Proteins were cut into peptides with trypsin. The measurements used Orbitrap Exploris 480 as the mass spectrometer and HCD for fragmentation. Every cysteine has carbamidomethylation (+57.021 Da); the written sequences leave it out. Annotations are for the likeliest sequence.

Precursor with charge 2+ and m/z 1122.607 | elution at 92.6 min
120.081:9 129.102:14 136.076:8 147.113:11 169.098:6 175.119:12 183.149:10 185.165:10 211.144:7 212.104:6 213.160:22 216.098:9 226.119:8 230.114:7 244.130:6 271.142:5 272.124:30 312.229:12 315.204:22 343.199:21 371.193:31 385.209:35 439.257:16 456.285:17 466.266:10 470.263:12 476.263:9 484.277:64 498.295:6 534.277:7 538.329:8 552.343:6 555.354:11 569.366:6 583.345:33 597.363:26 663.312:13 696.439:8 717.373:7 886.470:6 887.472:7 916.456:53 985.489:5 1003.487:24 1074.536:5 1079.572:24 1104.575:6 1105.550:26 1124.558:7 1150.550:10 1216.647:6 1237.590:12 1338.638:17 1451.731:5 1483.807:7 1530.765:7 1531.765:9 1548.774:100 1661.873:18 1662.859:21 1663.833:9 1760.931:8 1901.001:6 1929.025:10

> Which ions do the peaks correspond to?
147.113: y1; 663.312: y6; 916.456: y9; 1003.487: y10; 1150.550: y11; 1237.590: y12; 1338.638: y13; 1451.731: y14; 1548.774: y15; 1661.873: y16; 1760.931: y17; 272.124: b3; 371.193: b4; 484.277: b5; 583.345: b6; 1530.765: y15-H2O; 466.266: b5-H2O; 129.102: a2; 244.130: a3; 343.199: a4; 456.285: a5; 555.354: a6; 183.149: LP-CO internal; 185.165: VI-CO internal; 211.144: LP internal; 213.160: VI internal; 312.229: VIV internal; 385.209: GDVI internal; 120.081: immonium F; 1531.765: y15-H2O isotope

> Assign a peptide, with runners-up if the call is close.
VGDVIVLPITSFSPGVEQMGAK [almost certain, 99%]

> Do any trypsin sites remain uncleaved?
No missed cleavages.

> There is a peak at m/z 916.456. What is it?
Assignment for m/z 916.456: y9, i.e. the last 9 residues (PGVEQMGAK), charge 1+.

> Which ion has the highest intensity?
At m/z 1548.774: y15, corresponding to the last 15 residues (PITSFSPGVEQMGAK), charge 1+.

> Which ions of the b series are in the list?
b3, b4, b5 and b6.